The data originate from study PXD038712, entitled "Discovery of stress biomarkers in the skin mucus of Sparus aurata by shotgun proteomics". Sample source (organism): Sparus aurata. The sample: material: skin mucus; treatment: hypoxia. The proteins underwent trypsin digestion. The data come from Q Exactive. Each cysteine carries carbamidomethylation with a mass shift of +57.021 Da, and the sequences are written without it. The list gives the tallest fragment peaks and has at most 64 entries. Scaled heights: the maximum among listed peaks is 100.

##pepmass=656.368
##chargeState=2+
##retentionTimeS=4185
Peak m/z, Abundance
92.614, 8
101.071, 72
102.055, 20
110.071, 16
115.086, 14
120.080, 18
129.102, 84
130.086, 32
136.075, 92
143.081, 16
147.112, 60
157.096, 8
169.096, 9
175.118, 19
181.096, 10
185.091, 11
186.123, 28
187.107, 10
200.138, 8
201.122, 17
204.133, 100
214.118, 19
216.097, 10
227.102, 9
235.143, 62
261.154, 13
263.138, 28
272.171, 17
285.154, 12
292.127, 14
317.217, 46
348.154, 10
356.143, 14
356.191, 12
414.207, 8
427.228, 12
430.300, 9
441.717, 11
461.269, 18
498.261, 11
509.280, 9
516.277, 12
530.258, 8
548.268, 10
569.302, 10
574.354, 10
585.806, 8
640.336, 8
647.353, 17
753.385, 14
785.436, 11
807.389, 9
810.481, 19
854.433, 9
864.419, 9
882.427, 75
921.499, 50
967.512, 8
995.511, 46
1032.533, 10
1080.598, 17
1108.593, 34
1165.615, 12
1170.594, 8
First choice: EAGRIPEEILGK
Chance of being right: 99%
Could also be: -
Elemental formula: C57H98N16O19
Share of listed intensity explained: 49%
Bond coverage: 7 of 11
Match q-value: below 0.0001
Source protein: Dual specificity mitogen-activated protein kinase kinase 2 (MAP2K2, A0A671WQD6)
Explained peaks: 102.055 = a1, 129.102 = y1-18, 130.086 = y1-17, 147.112 = y1, 186.123 = y2-18, 187.107 = y2-17, 204.133 = y2, 317.217 = y3, 356.143 = int. PEE, 414.207 = b4, 430.300 = y4, 441.717 = b8(2+), 498.261 = b9(2+), 509.280 = b5-18, 647.353 = precursor-18(2+), 753.385 = b7, 785.436 = y7, 854.433 = a8, 864.419 = b8-18, 882.427 = b8, 967.512 = a9, 995.511 = b9, 1080.598 = a10, 1108.593 = b10, 1165.615 = b11